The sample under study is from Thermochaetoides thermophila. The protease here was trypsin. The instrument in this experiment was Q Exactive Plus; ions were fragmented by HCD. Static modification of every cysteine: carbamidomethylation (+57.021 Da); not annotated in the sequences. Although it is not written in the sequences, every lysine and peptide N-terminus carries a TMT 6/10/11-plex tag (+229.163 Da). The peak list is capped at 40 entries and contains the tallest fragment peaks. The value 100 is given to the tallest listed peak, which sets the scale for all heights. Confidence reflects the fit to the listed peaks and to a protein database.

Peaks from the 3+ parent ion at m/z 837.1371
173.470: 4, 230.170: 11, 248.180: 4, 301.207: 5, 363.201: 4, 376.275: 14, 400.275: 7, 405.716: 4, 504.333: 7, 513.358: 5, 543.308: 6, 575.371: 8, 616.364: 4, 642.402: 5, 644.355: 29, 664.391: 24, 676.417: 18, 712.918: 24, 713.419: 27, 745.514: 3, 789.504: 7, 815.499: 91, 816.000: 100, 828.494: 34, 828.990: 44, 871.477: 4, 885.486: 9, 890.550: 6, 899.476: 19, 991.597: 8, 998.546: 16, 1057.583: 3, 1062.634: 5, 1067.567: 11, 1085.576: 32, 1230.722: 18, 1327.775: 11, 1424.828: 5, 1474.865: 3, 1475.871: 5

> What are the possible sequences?
QGGATPSAVSPPPAATTITAQK
Confidence: confident

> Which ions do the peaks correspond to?
* 376.28 = y1
* 504.33 = y2
* 575.37 = y3
* 676.42 = y4
* 789.50 = y5
* 890.55 = y6
* 991.60 = y7
* 1062.63 = y8
* 1230.72 = y10
* 1327.78 = y11
* 664.39 = y11^2+
* 1424.83 = y12
* 712.92 = y12^2+
* 543.31 = b4
* 644.36 = b5
* 899.48 = b8
* 998.55 = b9
* 1085.58 = b10
* 1067.57 = b10-18
* 616.36 = a5
* 871.48 = a8
* 1057.58 = a10
* 363.20 = internal PPPA
* 230.17 = tag ion
* 713.42 = y12^2+ iso1

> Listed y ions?
y1, y2, y3, y4, y5, y6, y7, y8, y10, y11 and y12.